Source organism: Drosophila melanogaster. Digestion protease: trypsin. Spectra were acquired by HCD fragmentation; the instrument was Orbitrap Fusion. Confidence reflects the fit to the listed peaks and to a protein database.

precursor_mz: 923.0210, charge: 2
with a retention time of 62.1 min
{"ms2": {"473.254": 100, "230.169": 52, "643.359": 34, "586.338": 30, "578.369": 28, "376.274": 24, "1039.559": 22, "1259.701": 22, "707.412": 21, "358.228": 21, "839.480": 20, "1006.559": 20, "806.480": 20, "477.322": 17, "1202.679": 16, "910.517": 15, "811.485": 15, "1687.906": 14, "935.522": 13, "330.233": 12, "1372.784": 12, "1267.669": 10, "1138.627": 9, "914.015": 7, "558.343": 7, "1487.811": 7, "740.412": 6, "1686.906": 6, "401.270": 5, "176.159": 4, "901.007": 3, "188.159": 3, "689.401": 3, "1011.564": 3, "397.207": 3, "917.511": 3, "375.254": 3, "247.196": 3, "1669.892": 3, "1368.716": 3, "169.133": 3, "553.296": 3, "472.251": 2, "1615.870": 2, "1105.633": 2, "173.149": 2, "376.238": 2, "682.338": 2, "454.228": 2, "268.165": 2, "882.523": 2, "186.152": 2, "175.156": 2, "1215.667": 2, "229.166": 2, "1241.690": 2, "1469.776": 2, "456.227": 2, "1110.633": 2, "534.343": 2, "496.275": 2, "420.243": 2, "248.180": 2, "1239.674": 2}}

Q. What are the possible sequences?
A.
#1 [TMT6plex]-QDLGPVAEVETTK[TMT6plex]: very high

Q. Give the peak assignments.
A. 376.274 y1, 477.322 y2, 578.369 y3, 707.412 y4, 806.480 y5, 935.522 y6, 1006.559 y7, 1105.633 y8, 1202.679 y9, 1259.701 y10, 1372.784 y11, 1487.811 y12, 358.228 b1, 473.254 b2, 586.338 b3, 643.359 b4, 740.412 b5, 839.480 b6, 910.517 b7, 1039.559 b8, 1138.627 b9, 1267.669 b10, 1368.716 b11, 1469.776 b12, 689.401 y4-H2O, 917.511 y6-H2O, 1241.690 y10-H2O, 456.227 b2-NH3, 330.233 a1, 558.343 a3, 811.485 a6, 882.523 a7, 1011.564 a8, 1110.633 a9, 1239.674 a10, 914.015 precursor-H2O^2, 268.165 internal LGP, 397.207 internal PVAE, 496.275 internal PVAEV, 230.169 intact tag

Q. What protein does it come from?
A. RE16337p (Dmel\CG9921, Q9VXH4), residues 21 to 33.

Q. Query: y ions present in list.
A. y1, y2, y3, y4, y5, y6, y7, y8, y9, y10, y11 and y12.

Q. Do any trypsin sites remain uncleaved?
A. None present.